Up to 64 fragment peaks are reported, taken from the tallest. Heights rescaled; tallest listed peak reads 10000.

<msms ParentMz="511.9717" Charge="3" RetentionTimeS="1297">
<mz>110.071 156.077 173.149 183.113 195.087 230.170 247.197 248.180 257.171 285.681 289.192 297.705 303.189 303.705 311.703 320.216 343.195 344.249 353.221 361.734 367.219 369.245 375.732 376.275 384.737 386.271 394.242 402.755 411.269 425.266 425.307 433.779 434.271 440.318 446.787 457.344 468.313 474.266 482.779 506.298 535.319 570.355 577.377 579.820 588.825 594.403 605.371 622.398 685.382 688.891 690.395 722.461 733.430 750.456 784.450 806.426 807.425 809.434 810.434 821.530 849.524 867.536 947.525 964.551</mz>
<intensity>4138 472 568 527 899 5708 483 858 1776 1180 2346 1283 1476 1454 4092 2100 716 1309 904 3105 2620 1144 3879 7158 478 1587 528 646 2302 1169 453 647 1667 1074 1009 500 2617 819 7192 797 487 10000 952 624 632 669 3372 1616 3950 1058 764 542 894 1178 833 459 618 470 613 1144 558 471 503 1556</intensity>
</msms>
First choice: [+229.1629]-RVHQVN[+0.9840]GHK[+229.1629]
Certainty: very strong, 99%
Modifications: a TMT 6/10/11-plex tag on the N-terminus, deamidation on N6 and a TMT 6/10/11-plex tag on K9 | Chemical formula: C61[13C]8H114N20[15N]2O17 | Mass error: -0.6 ppm | Bonds covered: 7 of 8 | Measured neutral mass: 1532.893 Da | Residues whose order the peaks leave open: V2-H3
Peaks accounted for:
376.275 → y1
257.171 → y2++
570.355 → y3
285.681 → y3++
685.382 → y4
343.195 → y4++
784.450 → y5
386.271 → b1
622.398 → b3
311.703 → b3++
750.456 → b4
375.732 → b4++
849.524 → b5
425.266 → b5++
964.551 → b6
482.779 → b6++
579.820 → b8++
468.313 → b2-NH3
605.371 → b3-NH3
303.189 → b3-NH3++
733.430 → b4-NH3
367.219 → b4-NH3++
947.525 → b6-NH3
474.266 → b6-NH3++
457.344 → a2
594.403 → a3
722.461 → a4
821.530 → a5
506.298 → parent-NH3+++
195.087 → internal-GH
110.071 → imm(H)
230.170 → tag ion

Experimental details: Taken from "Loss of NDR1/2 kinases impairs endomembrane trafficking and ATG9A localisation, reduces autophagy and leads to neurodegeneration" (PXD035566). Sampled organism(s): Mus musculus. Conditions of this sample: strain: C57BL/6J background; material: hippocampus; time: postnatal day 20; extract: total proteome (phospho-enrichment flow-through), high-pH reversed-phase fraction; tmt mix: 5 control and 5 Ndr1/2 double knockout hippocampi; fraction: high-pH fraction 4. Digestion protease: trypsin. How were the spectra acquired? On Orbitrap Eclipse, using HCD.